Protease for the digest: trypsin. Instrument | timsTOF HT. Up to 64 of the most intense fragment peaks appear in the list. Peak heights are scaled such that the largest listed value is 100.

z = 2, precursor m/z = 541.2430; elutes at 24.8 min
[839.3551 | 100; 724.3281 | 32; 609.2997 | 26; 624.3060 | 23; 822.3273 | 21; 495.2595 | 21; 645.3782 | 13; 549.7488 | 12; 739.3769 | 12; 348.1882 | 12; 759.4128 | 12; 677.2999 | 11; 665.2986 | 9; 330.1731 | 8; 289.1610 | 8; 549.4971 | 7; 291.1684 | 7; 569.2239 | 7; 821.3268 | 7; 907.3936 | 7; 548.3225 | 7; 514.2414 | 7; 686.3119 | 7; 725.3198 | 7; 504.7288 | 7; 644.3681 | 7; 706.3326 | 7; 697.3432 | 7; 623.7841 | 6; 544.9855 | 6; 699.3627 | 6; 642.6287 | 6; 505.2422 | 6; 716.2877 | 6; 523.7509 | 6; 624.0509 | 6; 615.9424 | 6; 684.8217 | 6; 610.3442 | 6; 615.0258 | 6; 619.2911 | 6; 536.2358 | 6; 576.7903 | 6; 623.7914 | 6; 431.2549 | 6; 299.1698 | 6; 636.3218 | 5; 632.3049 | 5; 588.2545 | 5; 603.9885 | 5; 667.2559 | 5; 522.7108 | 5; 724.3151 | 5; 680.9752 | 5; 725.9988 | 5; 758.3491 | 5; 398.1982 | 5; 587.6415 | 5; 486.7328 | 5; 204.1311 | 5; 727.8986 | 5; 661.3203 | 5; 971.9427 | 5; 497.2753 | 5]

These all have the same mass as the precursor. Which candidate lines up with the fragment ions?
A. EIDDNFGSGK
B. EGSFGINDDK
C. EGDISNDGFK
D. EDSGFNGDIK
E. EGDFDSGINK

A
b and y ions matched to peaks: 6 for A, 1 for B, 0 for C, 0 for D and 2 for E.

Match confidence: 99%
Explained peaks: y3 (291.1684), y4 (348.1882), y5 (495.2595), b5-H2O (569.2239), y6 (609.2997), b6-H2O (716.2877), y7 (724.3281), y8-NH3 (822.3273), y8 (839.3551)